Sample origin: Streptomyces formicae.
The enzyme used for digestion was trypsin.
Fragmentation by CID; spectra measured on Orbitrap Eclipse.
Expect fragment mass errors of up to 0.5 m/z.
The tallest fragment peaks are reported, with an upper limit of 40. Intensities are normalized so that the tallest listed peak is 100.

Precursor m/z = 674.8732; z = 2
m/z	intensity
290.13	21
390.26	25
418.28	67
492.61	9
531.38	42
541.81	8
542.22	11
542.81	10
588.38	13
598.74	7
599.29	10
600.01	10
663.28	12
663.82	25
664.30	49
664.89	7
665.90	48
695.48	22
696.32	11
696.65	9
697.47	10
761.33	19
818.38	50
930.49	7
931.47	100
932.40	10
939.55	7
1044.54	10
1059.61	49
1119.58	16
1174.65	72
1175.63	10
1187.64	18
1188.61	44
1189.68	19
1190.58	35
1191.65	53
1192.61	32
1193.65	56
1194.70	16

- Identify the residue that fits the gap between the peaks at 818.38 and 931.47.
  Gap of 113.09 observed, consistent with residue mass 113.08 for leucine or isoleucine (L/I).

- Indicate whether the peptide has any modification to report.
  Yes. What should be reported: a TMTpro tag on the N-terminus.

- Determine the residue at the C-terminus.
  Arginine, i.e. R.

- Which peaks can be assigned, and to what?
  290.13 = y2+, 664.30 = y6+, 761.33 = y7+, 818.38 = y8+, 931.47 = y9+, 418.28 = b1+, 531.38 = b2+, 588.38 = b3+, 930.49 = b7+, 1059.61 = b8+, 1174.65 = b9+, 390.26 = a1+, 665.90 = precursor-H2O++, 932.40 = y9+ 13C, 1175.63 = b9+ 13C

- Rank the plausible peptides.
  [+304.2071]-IIGPSSAEDR [99%]